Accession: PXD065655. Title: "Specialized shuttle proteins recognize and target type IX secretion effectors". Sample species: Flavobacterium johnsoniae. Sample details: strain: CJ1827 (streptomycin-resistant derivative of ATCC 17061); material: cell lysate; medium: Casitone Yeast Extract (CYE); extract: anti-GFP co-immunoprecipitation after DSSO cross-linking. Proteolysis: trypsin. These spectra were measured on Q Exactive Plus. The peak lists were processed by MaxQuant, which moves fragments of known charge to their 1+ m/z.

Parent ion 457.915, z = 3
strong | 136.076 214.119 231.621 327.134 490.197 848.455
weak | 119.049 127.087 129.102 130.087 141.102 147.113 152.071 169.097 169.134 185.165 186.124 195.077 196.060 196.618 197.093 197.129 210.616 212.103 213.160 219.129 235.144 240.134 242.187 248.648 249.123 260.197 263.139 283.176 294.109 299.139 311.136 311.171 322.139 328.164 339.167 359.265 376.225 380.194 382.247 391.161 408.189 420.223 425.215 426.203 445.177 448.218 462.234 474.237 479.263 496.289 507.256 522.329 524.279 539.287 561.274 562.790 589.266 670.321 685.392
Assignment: NVNPVYYYVIK (very strong)
Calculated monoisotopic mass: 1370.7234 Da
Intensity explained: 77%
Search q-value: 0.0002
Source protein: Protein involved in gliding motility SprC (SAMN05444388_108160, A0A1M5RIS8)
Taxon: Flavobacterium johnsoniae
Measured neutral mass: 1370.723 Da
Peak identities: 147.113 -> y1 | 260.197 -> y2 | 359.265 -> y3 | 522.329 -> y4 | 685.392 -> y5 | 848.455 -> y6 | 214.119 -> b2 | 328.164 -> b3 | 425.215 -> b4 | 524.279 -> b5 | 129.102 -> y1-18 | 130.087 -> y1-17 | 242.187 -> y2-18 | 197.093 -> b2-17 | 311.136 -> b3-17 | 408.189 -> b4-17 | 507.256 -> b5-17 | 670.321 -> b6-17 | 186.124 -> a2 | 496.289 -> a5 | 169.134 -> int(PV-28) | 185.165 -> int(VI-28) | 197.129 -> int(PV) | 212.103 -> int(NP) | 213.160 -> int(VI) | 235.144 -> int(VY-28) | 263.139 -> int(VY) | 299.139 -> int(YY-28) | 311.171 -> int(VNP) | 327.134 -> int(YY) | 376.225 -> int(YVI) | 426.203 -> int(VYY) | 474.237 -> int(NPVY) | 490.197 -> int(YYY) | 539.287 -> int(YYVI) | 589.266 -> int(VYYY) | 136.076 -> Y immonium